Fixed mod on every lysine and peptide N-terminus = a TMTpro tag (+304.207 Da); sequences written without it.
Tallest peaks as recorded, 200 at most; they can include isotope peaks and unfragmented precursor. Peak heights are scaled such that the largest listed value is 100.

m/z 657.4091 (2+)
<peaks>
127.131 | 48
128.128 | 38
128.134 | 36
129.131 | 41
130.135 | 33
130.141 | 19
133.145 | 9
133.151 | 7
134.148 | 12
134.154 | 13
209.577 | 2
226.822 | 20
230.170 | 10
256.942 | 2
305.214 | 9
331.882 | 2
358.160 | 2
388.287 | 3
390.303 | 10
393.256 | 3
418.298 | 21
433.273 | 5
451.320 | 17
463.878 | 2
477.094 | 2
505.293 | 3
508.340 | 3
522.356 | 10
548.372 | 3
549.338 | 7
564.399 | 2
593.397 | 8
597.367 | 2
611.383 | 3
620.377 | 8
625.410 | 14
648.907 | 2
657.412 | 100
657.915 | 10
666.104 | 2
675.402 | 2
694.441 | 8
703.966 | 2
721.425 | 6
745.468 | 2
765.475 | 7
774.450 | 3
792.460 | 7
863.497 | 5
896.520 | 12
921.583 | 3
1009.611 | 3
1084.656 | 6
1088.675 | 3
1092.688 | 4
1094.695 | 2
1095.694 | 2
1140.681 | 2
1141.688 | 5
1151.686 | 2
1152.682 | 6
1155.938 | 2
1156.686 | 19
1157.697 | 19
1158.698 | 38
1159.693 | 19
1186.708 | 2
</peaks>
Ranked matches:
1. IMATAAK (very strong)
Modified residues: only the fixed ones; Theoretical neutral mass: 1312.8034 Da; Mass error: +0.2 ppm; Explained intensity: 69%; Backbone bonds with an ion: 6 of 6; Neutral mass: 1312.804 Da; Residues the ladder does not order: none
What each peak is:
- 127.131: reporter
- 128.128: reporter
- 128.134: reporter
- 129.131: reporter
- 130.135: reporter
- 130.141: reporter
- 133.145: reporter
- 133.151: reporter
- 134.148: reporter
- 134.154: reporter
- 305.214: whole tag
- 390.303: a1
- 418.298: b1
- 451.320: y1
- 522.356: y2
- 549.338: b2
- 593.397: y3
- 620.377: b3
- 657.412: p^2
- 657.915: p^2 M+1
- 694.441: y4
- 721.425: b4
- 765.475: y5
- 774.450: b5-H2O
- 792.460: b5
- 863.497: b6
- 896.520: y6

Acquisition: Enzyme used for proteolysis: trypsin. Mass spectrometer: Orbitrap Fusion Lumos.